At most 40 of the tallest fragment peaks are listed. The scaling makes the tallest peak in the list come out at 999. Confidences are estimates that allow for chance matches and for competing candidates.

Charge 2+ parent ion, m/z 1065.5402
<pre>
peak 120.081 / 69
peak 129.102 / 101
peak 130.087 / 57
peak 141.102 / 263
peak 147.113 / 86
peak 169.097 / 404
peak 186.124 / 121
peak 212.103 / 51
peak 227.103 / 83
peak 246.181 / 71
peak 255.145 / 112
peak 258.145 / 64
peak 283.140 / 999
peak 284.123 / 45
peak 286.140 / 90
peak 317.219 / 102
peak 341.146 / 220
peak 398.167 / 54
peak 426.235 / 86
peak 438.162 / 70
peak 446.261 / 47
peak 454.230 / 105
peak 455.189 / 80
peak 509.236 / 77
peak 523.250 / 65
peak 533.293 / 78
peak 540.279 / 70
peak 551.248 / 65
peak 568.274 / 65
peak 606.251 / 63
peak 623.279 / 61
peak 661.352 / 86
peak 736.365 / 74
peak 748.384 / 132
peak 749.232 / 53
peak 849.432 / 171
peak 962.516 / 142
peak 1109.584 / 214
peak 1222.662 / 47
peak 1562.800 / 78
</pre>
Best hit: DGIPANPENIFLTSGASEAVK (very strong)
Molecular formula: C93H148N24O33 | Monoisotopic mass: 2129.0641 Da | Intensity explained: 70% | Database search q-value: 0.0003 | Observed mass: 2129.066 Da
What each peak is: y1 = 147.113, y2 = 246.181, y3 = 317.219, y4 = 446.261, y5 = 533.293, y7 = 661.352, y8 = 748.384, y9 = 849.432, y10 = 962.516, y11 = 1109.584, y12 = 1222.662, y15 = 1562.800, b3 = 286.140, b5 = 454.230, b6 = 568.274, y1-H2O = 129.102, y1-NH3 = 130.087, b6-NH3 = 551.248, a3 = 258.145, a5 = 426.235, a6 = 540.279, internal-PAN = 283.140, internal-NPE = 341.146, internal-NPEN = 455.189, internal-PANPE = 509.236, internal-PANPEN = 623.279, Imm-F = 120.081

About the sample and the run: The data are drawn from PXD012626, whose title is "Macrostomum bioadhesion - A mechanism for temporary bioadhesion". The biological material was derived from Macrostomum lignano. The sample: strain: DV1. For digestion, trypsin was used. The measurements used Q Exactive as the mass spectrometer and HCD for fragmentation.